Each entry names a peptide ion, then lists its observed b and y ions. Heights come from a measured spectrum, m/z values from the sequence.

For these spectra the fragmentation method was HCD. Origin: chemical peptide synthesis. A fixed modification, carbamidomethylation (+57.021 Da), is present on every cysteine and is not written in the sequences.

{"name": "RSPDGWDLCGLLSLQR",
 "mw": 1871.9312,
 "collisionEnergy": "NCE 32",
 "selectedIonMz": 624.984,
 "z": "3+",
 "msms": [
  {"mz": 175.119, "intensity": 13, "ion": "y1"},
  {"mz": 244.140, "intensity": 4, "ion": "b2"},
  {"mz": 257.124, "intensity": 1, "ion": "b5++"},
  {"mz": 303.178, "intensity": 11, "ion": "y2"},
  {"mz": 308.692, "intensity": 2, "ion": "y5++"},
  {"mz": 350.164, "intensity": 5, "ion": "b6++"},
  {"mz": 407.678, "intensity": 6, "ion": "b7++"},
  {"mz": 416.262, "intensity": 16, "ion": "y3"},
  {"mz": 456.220, "intensity": 15, "ion": "b4"},
  {"mz": 464.220, "intensity": 5, "ion": "b8++"},
  {"mz": 473.761, "intensity": 7, "ion": "y8++"},
  {"mz": 503.294, "intensity": 80, "ion": "y4"},
  {"mz": 513.242, "intensity": 15, "ion": "b5"},
  {"mz": 544.235, "intensity": 2, "ion": "b9++"},
  {"mz": 572.746, "intensity": 9, "ion": "b10++"},
  {"mz": 616.378, "intensity": 83, "ion": "y5"},
  {"mz": 629.288, "intensity": 4, "ion": "b11++"},
  {"mz": 685.830, "intensity": 1, "ion": "b12++"},
  {"mz": 699.321, "intensity": 14, "ion": "b6"},
  {"mz": 729.462, "intensity": 14, "ion": "y6"},
  {"mz": 786.483, "intensity": 81, "ion": "y7"},
  {"mz": 814.348, "intensity": 100, "ion": "b7"},
  {"mz": 927.432, "intensity": 29, "ion": "b8"},
  {"mz": 946.514, "intensity": 47, "ion": "y8"},
  {"mz": 1087.463, "intensity": 4, "ion": "b9"},
  {"mz": 1144.484, "intensity": 25, "ion": "b10"},
  {"mz": 1174.625, "intensity": 3, "ion": "y10"},
  {"mz": 1257.568, "intensity": 10, "ion": "b11"}
]}

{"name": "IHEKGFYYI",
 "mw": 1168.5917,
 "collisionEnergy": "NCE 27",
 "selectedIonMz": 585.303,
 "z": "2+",
 "msms": [
  {"mz": 132.102, "intensity": 37, "ion": "y1"},
  {"mz": 251.150, "intensity": 33, "ion": "b2"},
  {"mz": 295.165, "intensity": 60, "ion": "y2"},
  {"mz": 438.224, "intensity": 33, "ion": "b7++"},
  {"mz": 519.756, "intensity": 25, "ion": "b8++"},
  {"mz": 528.761, "intensity": 100, "ion": "y8++"},
  {"mz": 875.441, "intensity": 67, "ion": "b7"},
  {"mz": 919.456, "intensity": 52, "ion": "y7"},
  {"mz": 1038.504, "intensity": 35, "ion": "b8"}
]}

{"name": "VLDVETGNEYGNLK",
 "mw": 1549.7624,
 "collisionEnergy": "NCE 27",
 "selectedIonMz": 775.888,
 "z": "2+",
 "msms": [
  {"mz": 147.113, "intensity": 16, "ion": "y1"},
  {"mz": 213.160, "intensity": 45, "ion": "b2"},
  {"mz": 260.197, "intensity": 6, "ion": "y2"},
  {"mz": 328.187, "intensity": 100, "ion": "b3"},
  {"mz": 374.240, "intensity": 5, "ion": "y3"},
  {"mz": 427.255, "intensity": 15, "ion": "b4"},
  {"mz": 431.261, "intensity": 14, "ion": "y4"},
  {"mz": 556.298, "intensity": 13, "ion": "b5"},
  {"mz": 594.325, "intensity": 19, "ion": "y5"},
  {"mz": 612.299, "intensity": 5, "ion": "y11++"},
  {"mz": 723.367, "intensity": 11, "ion": "y6"},
  {"mz": 726.354, "intensity": 9, "ion": "y13++"},
  {"mz": 837.410, "intensity": 12, "ion": "y7"},
  {"mz": 894.432, "intensity": 54, "ion": "y8"},
  {"mz": 957.452, "intensity": 7, "ion": "b9"},
  {"mz": 995.479, "intensity": 77, "ion": "y9"},
  {"mz": 1124.522, "intensity": 64, "ion": "y10"},
  {"mz": 1223.590, "intensity": 20, "ion": "y11"},
  {"mz": 1338.617, "intensity": 55, "ion": "y12"}
]}